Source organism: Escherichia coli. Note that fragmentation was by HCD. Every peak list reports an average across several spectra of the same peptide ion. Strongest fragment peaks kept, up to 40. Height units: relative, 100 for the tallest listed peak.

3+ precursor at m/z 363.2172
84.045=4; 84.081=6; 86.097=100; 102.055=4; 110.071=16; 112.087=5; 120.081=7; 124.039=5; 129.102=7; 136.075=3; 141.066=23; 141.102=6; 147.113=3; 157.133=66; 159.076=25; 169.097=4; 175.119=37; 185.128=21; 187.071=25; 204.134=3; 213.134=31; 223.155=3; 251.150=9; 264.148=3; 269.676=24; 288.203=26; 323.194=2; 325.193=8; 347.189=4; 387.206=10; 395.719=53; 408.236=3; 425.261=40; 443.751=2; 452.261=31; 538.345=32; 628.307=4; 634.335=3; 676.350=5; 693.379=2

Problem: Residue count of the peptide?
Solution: Peptide length = 9 residues.

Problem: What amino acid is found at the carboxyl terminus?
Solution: Arginine, written R.

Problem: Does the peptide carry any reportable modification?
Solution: No, nothing to report.

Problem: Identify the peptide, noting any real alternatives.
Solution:
1. AILPAQYRR: high

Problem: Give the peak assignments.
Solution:
175.119  y1
693.379  y5
347.189  y5^2
395.719  y6^2
264.148  y6^3
452.261  y7^2
185.128  b2
676.350  y5-NH3
387.206  y6-NH3^2
443.751  y7-NH3^2
157.133  a2
141.102  PA-CO internal
169.097  PA internal
84.045  immonium Q-NH3
86.097  immonium L/I
112.087  immonium R-NH3
136.075  immonium Y